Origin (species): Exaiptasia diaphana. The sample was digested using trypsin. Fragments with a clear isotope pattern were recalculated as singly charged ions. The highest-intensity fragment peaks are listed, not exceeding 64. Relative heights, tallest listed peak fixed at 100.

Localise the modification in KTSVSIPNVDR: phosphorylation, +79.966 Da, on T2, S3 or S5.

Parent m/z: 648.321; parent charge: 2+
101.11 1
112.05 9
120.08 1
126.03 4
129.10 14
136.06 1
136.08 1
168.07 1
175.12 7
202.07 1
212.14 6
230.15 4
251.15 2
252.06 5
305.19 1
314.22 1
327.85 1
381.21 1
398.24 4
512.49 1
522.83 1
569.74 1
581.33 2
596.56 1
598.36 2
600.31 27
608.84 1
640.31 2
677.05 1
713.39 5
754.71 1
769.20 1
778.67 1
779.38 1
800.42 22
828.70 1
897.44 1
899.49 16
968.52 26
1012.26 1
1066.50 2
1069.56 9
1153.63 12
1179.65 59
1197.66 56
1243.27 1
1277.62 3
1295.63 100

With the modification on S3 there is a fit to b(2) at 230.15 and y(9) at 1066.50; with it on T2 there is not. Looking at y(7) at 800.42 and y(8) at 899.49, the match is with S3, not with S5. The modification lies on S3, hence KTS[+79.9663]VSIPNVDR.

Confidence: high
Assigned peaks: 1295.63 p | 600.31 y(5) | 968.52 y(9)-H3PO4 | 800.42 y(7) | 899.49 y(8) | 1069.56 y(10)-H3PO4 | 175.12 y(1) | 212.14 b(2)-H2O | 713.39 y(6) | 398.24 b(4)-H3PO4 | 230.15 b(2) | 598.36 b(6)-H3PO4 | 1066.50 y(9) | 101.11 a(1)